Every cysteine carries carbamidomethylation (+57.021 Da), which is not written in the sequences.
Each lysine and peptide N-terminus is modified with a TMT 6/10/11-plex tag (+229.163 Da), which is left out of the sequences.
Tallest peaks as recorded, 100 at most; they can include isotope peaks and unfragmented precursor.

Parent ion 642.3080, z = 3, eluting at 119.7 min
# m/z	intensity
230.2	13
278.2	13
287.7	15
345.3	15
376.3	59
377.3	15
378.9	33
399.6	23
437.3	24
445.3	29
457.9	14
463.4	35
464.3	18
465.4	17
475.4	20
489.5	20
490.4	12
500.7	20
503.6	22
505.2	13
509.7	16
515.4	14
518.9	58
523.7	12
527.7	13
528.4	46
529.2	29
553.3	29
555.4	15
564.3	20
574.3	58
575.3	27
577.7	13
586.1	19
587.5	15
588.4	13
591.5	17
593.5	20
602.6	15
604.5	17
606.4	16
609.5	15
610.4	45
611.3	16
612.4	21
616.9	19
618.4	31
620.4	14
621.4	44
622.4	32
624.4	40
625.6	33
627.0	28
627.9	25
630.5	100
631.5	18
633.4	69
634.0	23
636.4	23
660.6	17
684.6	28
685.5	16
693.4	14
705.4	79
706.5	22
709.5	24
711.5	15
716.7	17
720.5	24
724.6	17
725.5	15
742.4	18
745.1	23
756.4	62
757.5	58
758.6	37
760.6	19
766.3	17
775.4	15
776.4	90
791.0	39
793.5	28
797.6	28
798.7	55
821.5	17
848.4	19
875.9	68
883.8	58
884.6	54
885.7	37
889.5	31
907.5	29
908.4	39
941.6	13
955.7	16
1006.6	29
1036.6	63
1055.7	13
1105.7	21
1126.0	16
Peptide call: N(+0.98)GLDYNELAMHFDR (0.99)
Modifications: deamidation on N1; Chemical formula: C81[13C]4H126N21[15N]O27S; Matched intensity: 29%; From protein: TBC1 domain family member 25 (TBC1D25, Q3MII6); Location: 636-649; Observed mass: 1923.902 Da
Marked peaks: b4 630.5; y6 776.4; y5 705.4; b13^2 875.9; b7 1036.6; y4 574.3; b7^2 518.9; y13^2 791.0; y7 889.5; b6 907.5; y7^2 445.3; b5 793.5; y3 437.3; b11^2 745.1; y5 iso1 706.5; b4-H2O 612.4; b4 iso1 631.5; b5-H2O 775.4; b1 345.3; b3 515.4

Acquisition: Derived from Homo sapiens. Sample conditions: run type: fraction series; strain: Jurkat; material: cells; health: T-cell acute lymphoblastic leukemia cell line; time: 4 hours; tmt channels: vehicle (DMSO) x3, ALV1 1 µM, ALV2 1 µM; fraction: 14. Protease for the digest: trypsin. Spectra were recorded on Orbitrap Fusion Lumos using CID fragmentation. Expect fragment mass errors of up to 0.5 m/z.